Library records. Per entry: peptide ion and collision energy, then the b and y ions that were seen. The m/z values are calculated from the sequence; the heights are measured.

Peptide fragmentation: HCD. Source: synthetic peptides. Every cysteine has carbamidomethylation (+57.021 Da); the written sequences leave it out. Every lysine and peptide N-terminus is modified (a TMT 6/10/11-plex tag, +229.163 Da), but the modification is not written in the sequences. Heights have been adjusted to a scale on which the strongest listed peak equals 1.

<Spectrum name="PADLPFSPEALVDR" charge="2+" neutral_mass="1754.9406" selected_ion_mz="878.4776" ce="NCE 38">
<peak_mz>1581.836 1429.732 1367.741 1358.695 1254.657 1243.668 1183.620 1130.584 1033.531 957.524 886.463 870.492 799.431 723.424 626.371 573.336 513.287 502.298 398.260 389.214 290.146 175.119</peak_mz>
<h>0.030 0.020 0.010 0.030 0.020 0.240 0.020 0.210 0.030 0.100 0.030 0.070 0.060 0.010 0.240 0.160 1.000 0.020 0.090 0.020 0.030 0.420</h>
<assignment>"b13" "y13" "b11" "y12" "b10" "y11" "b9" "y10" "y9" "b7" "y8" "b6" "y7" "b5" "b4" "y5" "b3" "y4" "b2" "y3" "y2" "y1"</assignment>
</Spectrum>

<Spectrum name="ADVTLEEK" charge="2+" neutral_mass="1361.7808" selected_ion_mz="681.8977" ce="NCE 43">
<peak_mz>1062.588 987.520 947.561 858.477 848.493 747.445 729.434 634.361 616.350 515.303 505.318 416.234 376.276 301.207</peak_mz>
<h>0.010 0.020 0.030 0.060 0.040 0.050 0.080 0.090 0.220 0.200 0.140 1.000 0.250 0.200</h>
<assignment>"y7" "b7" "y6" "b6" "y5" "y4" "b5" "y3" "b4" "b3" "y2" "b2" "y1" "b1"</assignment>
</Spectrum>

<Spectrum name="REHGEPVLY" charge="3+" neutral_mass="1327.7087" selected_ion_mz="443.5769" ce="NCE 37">
<peak_mz>1034.558 838.437 709.394 652.373 517.783 515.314 468.248 419.722 386.271 355.201 326.690 295.165 182.081</peak_mz>
<h>0.010 0.110 0.020 0.020 0.160 0.020 1.000 0.450 0.020 0.090 0.050 0.030 0.190</h>
<assignment>"b7" "b5" "b4" "b3" "b7²⁺" "b2" "b6²⁺" "b5²⁺" "b1" "b4²⁺" "b3²⁺" "y2" "y1"</assignment>
</Spectrum>

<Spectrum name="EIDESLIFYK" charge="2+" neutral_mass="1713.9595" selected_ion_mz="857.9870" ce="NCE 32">
<peak_mz>1356.761 1339.698 1243.677 1176.635 1128.650 1029.567 999.608 916.482 912.576 803.398 799.492 716.366 686.407 587.324 539.339 472.297 376.276 359.213</peak_mz>
<h>0.270 0.180 0.330 0.400 0.570 0.780 0.340 0.680 0.200 0.400 0.450 0.360 0.880 1.000 0.560 0.300 0.610 0.630</h>
<assignment>"y9" "b9" "y8" "b8" "y7" "b7" "y6" "b6" "y5" "b5" "y4" "b4" "y3" "b3" "y2" "b2" "y1" "b1"</assignment>
</Spectrum>

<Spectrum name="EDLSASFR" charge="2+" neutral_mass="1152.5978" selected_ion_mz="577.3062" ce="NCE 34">
<peak_mz>979.493 832.425 795.400 745.393 680.373 674.356 587.324 567.289 474.240 409.219 359.213 322.187 175.119</peak_mz>
<h>0.160 0.570 0.340 0.400 0.840 0.450 0.220 0.090 1.000 0.090 0.330 0.100 0.880</h>
<assignment>"b7" "b6" "y7" "b5" "y6" "b4" "b3" "y5" "b2" "y3" "b1" "y2" "y1"</assignment>
</Spectrum>

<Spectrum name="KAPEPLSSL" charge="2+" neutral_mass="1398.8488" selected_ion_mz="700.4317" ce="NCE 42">
<peak_mz>1094.697 981.613 884.561 755.518 742.398 658.465 634.884 591.368 587.428 547.852 516.303 491.310 442.784 306.166 219.134 132.102</peak_mz>
<h>0.020 0.010 0.170 0.020 0.010 0.190 0.030 0.120 0.310 0.330 0.100 0.940 1.000 0.040 0.130 0.070</h>
<assignment>"b6" "b5" "b4" "b3" "y7" "b2" "b8²⁺" "b7²⁺" "b1" "b6²⁺" "y5" "b5²⁺" "b4²⁺" "y3" "y2" "y1"</assignment>
</Spectrum>

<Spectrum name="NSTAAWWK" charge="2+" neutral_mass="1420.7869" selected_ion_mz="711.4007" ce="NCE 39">
<peak_mz>1078.588 1046.526 991.556 890.509 860.446 819.471 748.434 674.367 603.330 562.355 532.293 431.245 376.276 344.213</peak_mz>
<h>0.110 0.090 0.080 0.140 0.370 0.240 0.410 1.000 0.660 0.790 0.390 0.320 0.920 0.500</h>
<assignment>"y7" "b7" "y6" "y5" "b6" "y4" "y3" "b5" "b4" "y2" "b3" "b2" "y1" "b1"</assignment>
</Spectrum>

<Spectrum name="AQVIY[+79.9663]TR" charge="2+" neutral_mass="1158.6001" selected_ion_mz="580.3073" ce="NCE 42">
<peak_mz>884.448 859.407 731.349 641.418 632.280 528.334 519.196 429.266 301.207 276.167 175.119</peak_mz>
<h>0.110 0.050 0.150 0.550 0.150 0.820 0.100 0.590 0.350 0.120 1.000</h>
<assignment>"b5" "y6" "y5" "b4" "y4" "b3" "y3" "b2" "b1" "y2" "y1"</assignment>
</Spectrum>